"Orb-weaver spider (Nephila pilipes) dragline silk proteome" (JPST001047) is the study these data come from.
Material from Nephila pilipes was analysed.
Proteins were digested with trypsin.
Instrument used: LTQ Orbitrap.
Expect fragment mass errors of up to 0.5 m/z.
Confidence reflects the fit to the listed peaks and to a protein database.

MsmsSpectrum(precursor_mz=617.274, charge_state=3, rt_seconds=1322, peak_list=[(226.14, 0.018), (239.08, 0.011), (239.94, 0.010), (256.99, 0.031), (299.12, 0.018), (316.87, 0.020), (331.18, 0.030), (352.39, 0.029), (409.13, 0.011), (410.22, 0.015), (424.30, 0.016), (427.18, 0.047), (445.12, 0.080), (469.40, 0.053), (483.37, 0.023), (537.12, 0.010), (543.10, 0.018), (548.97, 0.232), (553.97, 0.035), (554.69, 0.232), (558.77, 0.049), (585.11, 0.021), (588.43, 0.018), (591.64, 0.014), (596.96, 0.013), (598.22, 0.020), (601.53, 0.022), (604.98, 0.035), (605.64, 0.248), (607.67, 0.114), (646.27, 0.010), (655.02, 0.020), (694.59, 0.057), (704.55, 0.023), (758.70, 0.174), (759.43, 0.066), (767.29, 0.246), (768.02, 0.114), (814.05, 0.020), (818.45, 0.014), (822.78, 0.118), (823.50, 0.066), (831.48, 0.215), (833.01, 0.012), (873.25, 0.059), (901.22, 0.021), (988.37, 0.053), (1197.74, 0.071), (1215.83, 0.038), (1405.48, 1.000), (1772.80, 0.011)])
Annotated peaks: 483.37: y(4), 646.27: y(5) +Y, 352.39: y(6) 2+ +G, 553.97: y(10) 2+, 655.02: y(12) 2+ +TT, 1405.48: y(13) +P, 469.40: y(13) 3+, 767.29: y(14) 2+ +Q, 554.69: y(15) 3+ +Q, 316.87: b(3) +STQ, 445.12: b(4) +Q, 427.18: b(4)-H2O, 548.97: y(15)-NH3 3+ or y(15)-H2O 3+, 758.70: y(14)-H2O 2+ or y(14)-NH3 2+, 822.78: y(15)-NH3 2+ or y(15)-H2O 2+, 831.48: y(15) 2+ or b(8)
Putative peptide: STQQPTTSSNDGYGNHR - near certain, 99%
Molecular formula: C73H112N26O31
Theoretical neutral mass: 1848.7987 Da
Protein match: Uncharacterized protein (AVEN_10361_1, A0A8X6T7G4)
Measured neutral mass: 1848.800 Da
Residues the ladder does not order: S1-T2, S8-D11, G14-R17